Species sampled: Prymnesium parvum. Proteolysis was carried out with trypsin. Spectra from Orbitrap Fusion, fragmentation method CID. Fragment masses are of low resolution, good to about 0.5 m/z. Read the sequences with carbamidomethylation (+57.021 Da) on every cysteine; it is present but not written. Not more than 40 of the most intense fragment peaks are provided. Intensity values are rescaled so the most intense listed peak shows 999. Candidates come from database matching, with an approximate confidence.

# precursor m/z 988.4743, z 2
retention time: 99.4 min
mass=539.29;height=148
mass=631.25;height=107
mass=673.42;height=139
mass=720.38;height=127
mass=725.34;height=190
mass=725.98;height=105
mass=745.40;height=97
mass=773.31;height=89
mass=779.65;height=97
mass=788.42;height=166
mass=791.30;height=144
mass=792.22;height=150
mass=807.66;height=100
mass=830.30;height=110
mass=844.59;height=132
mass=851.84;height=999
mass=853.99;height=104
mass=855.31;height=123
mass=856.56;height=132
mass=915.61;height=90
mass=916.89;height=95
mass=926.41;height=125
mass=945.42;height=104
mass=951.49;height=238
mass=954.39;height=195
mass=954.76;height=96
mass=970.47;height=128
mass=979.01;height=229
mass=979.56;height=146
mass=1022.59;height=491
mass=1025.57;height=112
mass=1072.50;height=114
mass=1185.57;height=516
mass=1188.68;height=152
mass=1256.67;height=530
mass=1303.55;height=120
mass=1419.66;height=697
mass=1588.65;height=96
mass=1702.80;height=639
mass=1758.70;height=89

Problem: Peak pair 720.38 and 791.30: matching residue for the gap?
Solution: Between the peaks lies a gap of 70.92, matching alanine (A), for which the residue mass is 71.04.

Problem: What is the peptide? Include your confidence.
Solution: LCPSVYAYAYDDGIGLAK [0.99]

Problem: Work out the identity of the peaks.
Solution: y16++ = 851.84 | y13 = 1419.66 | y16 = 1702.80 | y12 = 1256.67 | y11 = 1185.57 | y10 = 1022.59 | y9 = 951.49 | b8 = 954.39 | y8 = 788.42 | b10 = 1188.68 | b5-H2O = 539.29 | precursor-H2O++ = 979.56 | b7 = 791.30 | y7 = 673.42 | b6 = 720.38 | a8 = 926.41 | b11 = 1303.55 | b9 = 1025.57 | b14 = 1588.65 | b16 = 1758.70 | b7-H2O = 773.31